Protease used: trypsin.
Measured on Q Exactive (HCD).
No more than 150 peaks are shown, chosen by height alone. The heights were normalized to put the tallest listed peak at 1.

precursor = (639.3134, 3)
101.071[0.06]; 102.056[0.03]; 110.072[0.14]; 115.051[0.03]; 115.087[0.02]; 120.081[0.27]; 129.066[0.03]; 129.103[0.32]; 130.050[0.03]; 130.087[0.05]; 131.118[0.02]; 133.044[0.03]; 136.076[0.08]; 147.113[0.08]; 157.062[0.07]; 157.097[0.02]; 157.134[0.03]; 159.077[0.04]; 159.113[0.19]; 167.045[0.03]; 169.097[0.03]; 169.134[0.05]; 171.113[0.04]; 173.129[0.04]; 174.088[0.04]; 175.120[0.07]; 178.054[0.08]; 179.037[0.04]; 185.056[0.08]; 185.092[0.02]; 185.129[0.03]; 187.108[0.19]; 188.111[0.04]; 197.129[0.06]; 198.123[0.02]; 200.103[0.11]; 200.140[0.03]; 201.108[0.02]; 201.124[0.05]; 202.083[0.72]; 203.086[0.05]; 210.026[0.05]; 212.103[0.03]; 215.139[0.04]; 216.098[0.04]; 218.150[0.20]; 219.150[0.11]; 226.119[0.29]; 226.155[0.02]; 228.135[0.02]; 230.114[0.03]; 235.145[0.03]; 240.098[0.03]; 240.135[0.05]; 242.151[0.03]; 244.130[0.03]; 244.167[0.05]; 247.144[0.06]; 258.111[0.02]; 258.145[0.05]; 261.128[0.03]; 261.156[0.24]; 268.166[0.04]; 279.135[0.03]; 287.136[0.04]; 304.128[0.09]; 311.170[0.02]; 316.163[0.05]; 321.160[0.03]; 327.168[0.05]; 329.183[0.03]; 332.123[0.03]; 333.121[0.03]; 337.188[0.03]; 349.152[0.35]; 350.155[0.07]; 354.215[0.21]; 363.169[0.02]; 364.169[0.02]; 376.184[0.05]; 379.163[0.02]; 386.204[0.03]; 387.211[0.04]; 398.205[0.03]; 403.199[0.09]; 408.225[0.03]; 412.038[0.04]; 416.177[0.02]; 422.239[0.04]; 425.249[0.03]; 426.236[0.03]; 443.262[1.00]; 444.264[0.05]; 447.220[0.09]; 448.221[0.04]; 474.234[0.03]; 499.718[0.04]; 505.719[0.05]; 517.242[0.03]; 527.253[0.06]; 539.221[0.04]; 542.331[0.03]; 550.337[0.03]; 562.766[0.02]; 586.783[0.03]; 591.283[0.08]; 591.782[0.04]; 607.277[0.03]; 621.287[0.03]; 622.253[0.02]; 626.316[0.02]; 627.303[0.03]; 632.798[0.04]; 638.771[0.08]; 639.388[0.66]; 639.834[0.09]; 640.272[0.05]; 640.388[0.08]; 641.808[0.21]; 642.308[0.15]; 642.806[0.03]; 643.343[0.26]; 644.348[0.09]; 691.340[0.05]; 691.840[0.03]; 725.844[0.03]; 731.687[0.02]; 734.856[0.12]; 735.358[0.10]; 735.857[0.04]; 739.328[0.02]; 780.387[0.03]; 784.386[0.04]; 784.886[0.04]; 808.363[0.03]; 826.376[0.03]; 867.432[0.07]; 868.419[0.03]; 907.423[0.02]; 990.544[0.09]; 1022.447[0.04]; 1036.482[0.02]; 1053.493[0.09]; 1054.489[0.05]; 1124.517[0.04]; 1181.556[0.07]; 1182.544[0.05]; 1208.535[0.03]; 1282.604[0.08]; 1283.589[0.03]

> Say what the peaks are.
147.113 is y1 | 261.156 is y2 | 376.184 is y3 | 447.220 is y4 | 643.343 is y6 | 867.432 is y8 | 1053.493 is y10 | 527.253 is y10(2+) | 562.766 is y11(2+) | 1181.556 is y12 | 591.283 is y12(2+) | 1282.604 is y13 | 641.808 is y13(2+) | 691.340 is y14(2+) | 734.856 is y15(2+) | 784.386 is y16(2+) | 202.083 is b2 | 349.152 is b3 | 129.103 is y1-H2O | 130.087 is y1-NH3 | 244.130 is y2-NH3 | 626.316 is y6-NH3 | 632.798 is y13-H2O(2+) | 725.844 is y15-H2O(2+) | 185.056 is b2-NH3 | 332.123 is b3-NH3 | 517.242 is b5-H2O | 174.088 is a2 | 321.160 is a3 | 212.103 is int(TGA-H2O) | 230.114 is int(TGA) | 240.098 is int(AGE-H2O) | 240.135 is int(VTG-H2O) | 258.111 is int(AGE) | 258.145 is int(VTG) | 268.166 is int(PVA) | 287.136 is int(TGAG) | 329.183 is int(VTGA) | 448.221 is int(NFVS) | 102.056 is E immonium | 110.072 is H immonium | 120.081 is F immonium | 203.086 is b2+i | 350.155 is b3+i | 591.782 is y12(2+)+i | 642.308 is y13(2+)+i | 642.806 is y13(2+)+2i | 644.348 is y6+i | 691.840 is y14(2+)+i | 735.358 is y15(2+)+i | 735.857 is y15(2+)+2i | 784.886 is y16(2+)+i | 1054.489 is y10+i

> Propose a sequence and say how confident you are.
SNFVSVTGAGESHPVADNK (99%)

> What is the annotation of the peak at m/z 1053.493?
The peak at m/z 1053.493 is y10: the last 10 residues (GESHPVADNK), charge 1+.

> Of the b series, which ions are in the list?
b2 and b3.

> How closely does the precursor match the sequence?
m/z (calc) = 639.3097; error = +5.8 ppm.